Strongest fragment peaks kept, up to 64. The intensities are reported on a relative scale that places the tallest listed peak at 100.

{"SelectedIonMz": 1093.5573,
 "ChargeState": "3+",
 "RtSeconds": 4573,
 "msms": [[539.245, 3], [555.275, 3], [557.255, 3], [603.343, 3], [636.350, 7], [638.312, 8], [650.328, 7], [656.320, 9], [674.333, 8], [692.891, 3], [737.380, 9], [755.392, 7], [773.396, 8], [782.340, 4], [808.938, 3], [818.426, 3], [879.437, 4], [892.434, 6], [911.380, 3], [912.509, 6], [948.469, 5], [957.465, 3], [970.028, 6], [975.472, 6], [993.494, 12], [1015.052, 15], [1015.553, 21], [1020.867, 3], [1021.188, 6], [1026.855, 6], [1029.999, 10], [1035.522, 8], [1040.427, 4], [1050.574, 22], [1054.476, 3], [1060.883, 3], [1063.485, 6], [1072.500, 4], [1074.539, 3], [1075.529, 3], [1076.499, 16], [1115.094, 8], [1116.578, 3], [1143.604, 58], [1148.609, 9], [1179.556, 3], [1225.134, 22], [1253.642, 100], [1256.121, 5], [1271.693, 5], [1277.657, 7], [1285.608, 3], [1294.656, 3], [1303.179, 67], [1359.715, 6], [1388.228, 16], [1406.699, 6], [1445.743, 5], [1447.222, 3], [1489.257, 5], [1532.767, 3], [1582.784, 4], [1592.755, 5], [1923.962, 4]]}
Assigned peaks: 818.426 (y7), 1271.693 (y11), 636.350 (y11++), 692.891 (y12++), 808.938 (y14++), 1015.052 (y18++), 1050.574 (y19++), 1115.094 (y20++), 1143.604 (y21++), 1225.134 (y22++), 1253.642 (y23++), 1303.179 (y24++), 1359.715 (y25++), 1388.228 (y26++), 1445.743 (y27++), 1489.257 (y28++), 1026.855 (y29+++), 674.333 (b7), 773.396 (b8), 993.494 (b10), 1179.556 (b12), 1294.656 (y24-NH3++), 656.320 (b7-H2O), 755.392 (b8-H2O), 975.472 (b10-H2O), 1015.553 (y18++ 13C)
Candidates: {"VTTSDGIVGYGEAPTTLMTLPVKESAEEVKR": 0.99}
Mods: none
Molecular formula: C142H236N36O50S
Calculated mass: 3277.6752 Da
Matched intensity: 69%
Backbone bonds with an ion: 16 of 30
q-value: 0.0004
Observed mass: 3277.650 Da
Stretches of unproven order: V1-T2, P14-L17, M18-T19, P21-E24, S25-R31

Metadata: The protease here was trypsin. Precursors were fragmented using CID; instrument: LTQ Orbitrap Velos.